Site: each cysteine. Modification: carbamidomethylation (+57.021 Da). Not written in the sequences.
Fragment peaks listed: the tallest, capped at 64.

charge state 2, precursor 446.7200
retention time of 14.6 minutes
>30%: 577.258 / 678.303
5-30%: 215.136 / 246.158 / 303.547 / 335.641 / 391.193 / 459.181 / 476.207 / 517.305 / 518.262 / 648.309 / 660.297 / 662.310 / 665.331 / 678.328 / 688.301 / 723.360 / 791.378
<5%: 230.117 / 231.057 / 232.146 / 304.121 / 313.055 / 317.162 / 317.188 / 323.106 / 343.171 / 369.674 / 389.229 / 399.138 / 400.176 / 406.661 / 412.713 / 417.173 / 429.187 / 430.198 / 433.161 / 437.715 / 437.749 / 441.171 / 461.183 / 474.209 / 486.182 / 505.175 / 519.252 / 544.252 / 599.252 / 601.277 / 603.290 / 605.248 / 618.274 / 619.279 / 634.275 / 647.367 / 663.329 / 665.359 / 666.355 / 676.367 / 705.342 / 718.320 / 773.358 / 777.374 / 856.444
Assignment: TLTTDDAR
Probability: 99%
Also possible: none
Modifications: none | Elemental formula: C35H61N11O16 | Intensity explained: 44% | Termini: one end was not made by the enzyme
Fragment matches: 215.136 (b2); 246.158 (y2); 343.171 (y3-H2O); 437.715 (parent-H2O^2); 459.181 (y4-NH3); 476.207 (y4); 577.258 (y5); 660.297 (y6-H2O); 678.303 (y6); 718.320 (b7); 773.358 (y7-H2O); 791.378 (y7)

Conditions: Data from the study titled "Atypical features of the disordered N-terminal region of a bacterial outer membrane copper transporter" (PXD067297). Organism of origin: Caulobacter vibrioides NA1000. Sample details: strain: NA1000; medium: PYE. The proteins underwent trypsin digestion. Tandem mass spectra were obtained on timsTOF Pro.